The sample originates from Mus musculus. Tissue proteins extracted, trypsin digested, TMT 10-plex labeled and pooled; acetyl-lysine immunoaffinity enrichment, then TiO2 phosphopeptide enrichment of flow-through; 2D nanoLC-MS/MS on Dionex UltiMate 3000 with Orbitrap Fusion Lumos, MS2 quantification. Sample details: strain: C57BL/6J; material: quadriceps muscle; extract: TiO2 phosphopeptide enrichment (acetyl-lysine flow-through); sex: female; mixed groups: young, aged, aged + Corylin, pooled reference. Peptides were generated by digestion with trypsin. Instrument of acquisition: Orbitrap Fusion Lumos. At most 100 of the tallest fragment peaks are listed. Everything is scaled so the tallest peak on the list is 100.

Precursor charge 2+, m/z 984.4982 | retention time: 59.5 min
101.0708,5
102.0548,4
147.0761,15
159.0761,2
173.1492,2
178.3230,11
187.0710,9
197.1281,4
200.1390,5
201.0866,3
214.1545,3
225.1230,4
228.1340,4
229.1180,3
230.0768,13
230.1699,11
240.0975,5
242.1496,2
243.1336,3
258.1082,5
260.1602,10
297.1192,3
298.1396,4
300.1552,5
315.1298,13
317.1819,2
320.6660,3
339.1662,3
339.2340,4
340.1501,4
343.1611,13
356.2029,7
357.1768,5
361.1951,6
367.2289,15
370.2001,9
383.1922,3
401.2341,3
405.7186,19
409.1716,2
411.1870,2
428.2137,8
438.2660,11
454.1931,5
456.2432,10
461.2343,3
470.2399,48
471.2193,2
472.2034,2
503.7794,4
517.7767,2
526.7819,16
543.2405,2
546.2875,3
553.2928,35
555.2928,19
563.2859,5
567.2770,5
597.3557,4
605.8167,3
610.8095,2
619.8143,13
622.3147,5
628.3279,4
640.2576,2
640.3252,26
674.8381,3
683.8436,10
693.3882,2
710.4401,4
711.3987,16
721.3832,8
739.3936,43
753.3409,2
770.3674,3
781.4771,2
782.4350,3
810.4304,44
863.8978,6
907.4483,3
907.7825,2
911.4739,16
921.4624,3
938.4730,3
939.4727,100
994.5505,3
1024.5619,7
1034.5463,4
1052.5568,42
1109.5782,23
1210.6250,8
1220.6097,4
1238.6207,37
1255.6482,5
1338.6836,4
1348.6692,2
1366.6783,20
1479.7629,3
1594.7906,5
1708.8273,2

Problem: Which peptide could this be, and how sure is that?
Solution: [TMT6plex]-HADSVAELGEQIDNLQ
ID confidence: confident

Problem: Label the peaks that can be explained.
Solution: 101.0708 -> immonium Q, 102.0548 -> immonium E, 147.0761 -> y1, 159.0761 -> int(AD-CO), 187.0710 -> int(AD), 200.1390 -> int(NL-CO), 201.0866 -> int(AE), 228.1340 -> int(NL), 229.1180 -> int(ID), 230.0768 -> int(DN), 230.1699 -> whole tag, 240.0975 -> int(EQ-H2O), 242.1496 -> y2-H2O, 243.1336 -> y2-NH3, 258.1082 -> int(EQ), 260.1602 -> y2, 297.1192 -> int(GEQ-H2O), 300.1552 -> int(VAE), 315.1298 -> int(GEQ), 339.2340 -> a1, 343.1611 -> int(IDN), 357.1768 -> y3-NH3, 367.2289 -> b1, 428.2137 -> int(LGEQ), 438.2660 -> b2, 456.2432 -> int(IDNL), 471.2193 -> y4-H2O, 472.2034 -> y4-NH3, 517.7767 -> b8-H2O++, 526.7819 -> b8++, 546.2875 -> b9-H2O++, 553.2928 -> b3, 555.2928 -> b9++, 610.8095 -> b10-H2O++, 619.8143 -> b10++, 622.3147 -> b4-H2O, 640.3252 -> b4, 674.8381 -> b11-H2O++, 683.8436 -> b11++, 711.3987 -> a5, 721.3832 -> b5-H2O, 739.3936 -> b5, 782.4350 -> a6, 810.4304 -> b6, 911.4739 -> a7, 921.4624 -> b7-H2O, 939.4727 -> b7, 1024.5619 -> a8, 1034.5463 -> b8-H2O, 1052.5568 -> b8, 1109.5782 -> b9, 1210.6250 -> a10, 1220.6097 -> b10-H2O, 1238.6207 -> b10, 1338.6836 -> a11, 1348.6692 -> b11-H2O, 1366.6783 -> b11, 1479.7629 -> b12, 1594.7906 -> b13, 1708.8273 -> b14

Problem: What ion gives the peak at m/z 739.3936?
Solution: m/z 739.3936 is b5: the first 5 residues (HADSV), charge 1+.

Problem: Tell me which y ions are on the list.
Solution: y1 and y2.

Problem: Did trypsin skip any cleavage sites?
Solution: No.

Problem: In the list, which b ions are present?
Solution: b1, b2, b3, b4, b5, b6, b7, b8, b9, b10, b11, b12, b13 and b14.